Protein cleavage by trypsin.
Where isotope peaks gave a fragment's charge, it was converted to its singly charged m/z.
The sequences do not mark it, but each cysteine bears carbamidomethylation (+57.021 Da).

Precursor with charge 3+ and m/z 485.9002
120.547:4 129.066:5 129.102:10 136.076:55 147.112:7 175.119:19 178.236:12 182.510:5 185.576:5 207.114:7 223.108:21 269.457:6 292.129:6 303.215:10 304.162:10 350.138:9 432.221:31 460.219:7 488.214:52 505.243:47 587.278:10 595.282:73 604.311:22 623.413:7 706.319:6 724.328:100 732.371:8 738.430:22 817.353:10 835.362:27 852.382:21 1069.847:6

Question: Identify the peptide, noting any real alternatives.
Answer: KFDNVQEYQER [confident]

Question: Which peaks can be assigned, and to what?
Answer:
ion	m/z
y5	724.328
y4	595.282
immonium Y	136.076
b4-NH3	488.214
b4	505.243
y3	432.221
y6-NH3	835.362
b5	604.311
y6	852.382
y1	175.119
y2	304.162
b5-NH3	587.278
b6	732.371
y5-H2O	706.319
int YQ	292.129

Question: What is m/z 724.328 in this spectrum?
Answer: The ion at m/z 724.328 is y5, corresponding to the last 5 residues (EYQER), charge 1+.

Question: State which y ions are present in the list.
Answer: y1, y2, y3, y4, y5 and y6.